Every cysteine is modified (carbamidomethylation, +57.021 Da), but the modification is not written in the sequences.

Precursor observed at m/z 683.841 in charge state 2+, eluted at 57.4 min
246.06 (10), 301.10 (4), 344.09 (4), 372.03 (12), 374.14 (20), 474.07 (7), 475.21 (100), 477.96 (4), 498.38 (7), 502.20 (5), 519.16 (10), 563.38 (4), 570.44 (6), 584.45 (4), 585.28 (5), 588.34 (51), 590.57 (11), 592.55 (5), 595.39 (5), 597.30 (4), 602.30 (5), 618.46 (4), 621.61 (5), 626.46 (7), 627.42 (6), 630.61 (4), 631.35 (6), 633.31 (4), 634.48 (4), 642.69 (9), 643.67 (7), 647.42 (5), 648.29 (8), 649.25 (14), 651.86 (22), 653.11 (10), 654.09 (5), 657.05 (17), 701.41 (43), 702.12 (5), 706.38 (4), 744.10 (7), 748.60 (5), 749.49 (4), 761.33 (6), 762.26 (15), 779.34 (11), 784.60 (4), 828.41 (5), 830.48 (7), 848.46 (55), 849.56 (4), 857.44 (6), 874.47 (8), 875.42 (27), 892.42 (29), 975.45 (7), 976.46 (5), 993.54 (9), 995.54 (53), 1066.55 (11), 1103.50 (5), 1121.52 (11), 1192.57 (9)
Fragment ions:
mz,ion
246.06,y(2) +AR
374.14,y(3) +Q
475.21,y(4) +T
588.34,y(5) +L
701.41,y(6) +L
848.46,y(7) +M[Oxidation]
995.54,y(8) +F
498.38,y(8)(2+)
1066.55,y(9) +A
301.10,b(3) +ADN
372.03,b(4) +A
519.16,b(5) +F
779.34,b(7) +M[Oxidation]L
892.42,b(8) +L
993.54,b(9) +T
1121.52,b(10) +Q
1192.57,b(11) +A
830.48,y(7)-H2O
502.20,b(5)-NH3
649.25,b(6)-NH3
761.33,b(7)-H2O
762.26,b(7)-NH3
874.47,b(8)-H2O
875.42,b(8)-NH3
975.45,b(9)-H2O
1103.50,b(10)-H2O
344.09,a(4)
849.56,y(7) 13C
Matches: {"ADNAFM[Oxidation]LLTQAR": "very high, 99%"}
Theoretical neutral mass: 1365.6711 Da
Intensity explained: 71%
Bond coverage: 9 of 11
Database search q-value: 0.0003
Order taken from the database: A1-N3

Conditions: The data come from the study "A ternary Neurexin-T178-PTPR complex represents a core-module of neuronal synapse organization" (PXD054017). Species in the dataset: Mus musculus and Rattus norvegicus. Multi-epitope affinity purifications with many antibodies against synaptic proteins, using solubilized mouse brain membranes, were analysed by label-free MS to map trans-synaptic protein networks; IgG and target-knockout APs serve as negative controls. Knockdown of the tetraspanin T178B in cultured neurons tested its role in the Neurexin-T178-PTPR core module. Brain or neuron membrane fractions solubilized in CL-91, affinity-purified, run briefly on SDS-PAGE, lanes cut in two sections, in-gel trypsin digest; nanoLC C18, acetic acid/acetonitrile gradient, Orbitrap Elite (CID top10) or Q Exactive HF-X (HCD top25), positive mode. The proteins had been digested by trypsin. The method of fragmentation was CID. Fragments were measured at unit resolution, so match them within 0.5 m/z.